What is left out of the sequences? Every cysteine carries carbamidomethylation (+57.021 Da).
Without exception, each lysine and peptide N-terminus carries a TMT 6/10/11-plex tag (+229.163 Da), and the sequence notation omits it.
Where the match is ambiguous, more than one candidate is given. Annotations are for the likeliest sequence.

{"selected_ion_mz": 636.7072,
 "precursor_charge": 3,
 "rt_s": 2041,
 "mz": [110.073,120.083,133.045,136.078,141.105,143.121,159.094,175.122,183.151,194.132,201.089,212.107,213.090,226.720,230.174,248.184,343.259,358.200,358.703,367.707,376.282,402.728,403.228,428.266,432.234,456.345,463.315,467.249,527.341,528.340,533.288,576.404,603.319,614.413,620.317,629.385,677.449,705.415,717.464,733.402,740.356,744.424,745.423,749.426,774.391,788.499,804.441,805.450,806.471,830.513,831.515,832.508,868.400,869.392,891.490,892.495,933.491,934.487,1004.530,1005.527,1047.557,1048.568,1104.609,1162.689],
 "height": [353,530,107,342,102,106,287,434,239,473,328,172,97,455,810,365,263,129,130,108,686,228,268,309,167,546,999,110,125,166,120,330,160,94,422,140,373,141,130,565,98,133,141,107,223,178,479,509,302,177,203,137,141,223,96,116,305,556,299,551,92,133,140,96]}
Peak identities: 230.174 (intact tag), 376.282 (y1), 432.234 (b2), 463.315 (y2), 533.288 (b3), 576.404 (y3), 620.317 (b4), 677.449 (y4), 705.415 (a5), 733.402 (b5), 788.499 (y5-NH3), 804.441 (b6), 933.491 (b7), 1004.530 (b8)
Likeliest peptide: SDTSLAEAVQTLSK - 0.99
Mods: only the fixed ones; Molecular formula: C76[13C]8H144N18[15N]2O29; Mass error: +19.9 ppm; Matched intensity: 34%; Bond coverage: 11 of 13; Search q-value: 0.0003; Precursor neutral mass: 1907.100 Da

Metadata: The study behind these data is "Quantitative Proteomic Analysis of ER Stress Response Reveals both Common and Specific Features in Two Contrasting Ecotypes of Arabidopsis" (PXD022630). The sample comes from Arabidopsis thaliana. Sample conditions: material: whole seedlings. Cleavage enzyme: trypsin. Instrument: Q Exactive (fragmentation by HCD).